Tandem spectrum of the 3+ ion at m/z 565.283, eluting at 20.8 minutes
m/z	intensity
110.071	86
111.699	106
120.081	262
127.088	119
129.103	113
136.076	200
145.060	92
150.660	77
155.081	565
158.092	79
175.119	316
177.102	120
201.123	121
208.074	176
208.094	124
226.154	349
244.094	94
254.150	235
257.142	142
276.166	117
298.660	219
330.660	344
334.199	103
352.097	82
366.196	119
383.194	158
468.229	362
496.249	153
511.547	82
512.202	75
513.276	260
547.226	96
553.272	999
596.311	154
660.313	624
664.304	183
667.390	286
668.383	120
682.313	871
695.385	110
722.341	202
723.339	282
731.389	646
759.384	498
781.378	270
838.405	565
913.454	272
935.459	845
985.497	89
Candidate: IRNEM(ox)VPGVEGGYTR
Match confidence: very high
Competing matches: none
Formula: C71H116N22O24S | Calculated mass: 1692.8254 Da | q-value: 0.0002 | Order not shown by the fragments: I1-E4, G12-Y13
Assigned peaks:
127.09 b2-17^2+
136.08 immonium Y
155.08 internal PG
158.09 y1-17
175.12 y1
244.09 internal NE
254.15 internal VPG
257.14 b4^2+
276.17 y2
330.66 b5^2+
383.19 internal PGVE
468.23 y9^2+
496.25 y4
513.28 b4
547.23 internal RNEM(ox)
553.27 y5
596.31 b5-64
660.31 b5
664.30 y6-18
682.31 y6
695.39 b6-64
731.39 a6
759.38 b6
781.38 y7
838.41 y8
913.45 b8
935.46 y9

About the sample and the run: The protease used was trypsin. Data were collected with HCD fragmentation on Q Exactive.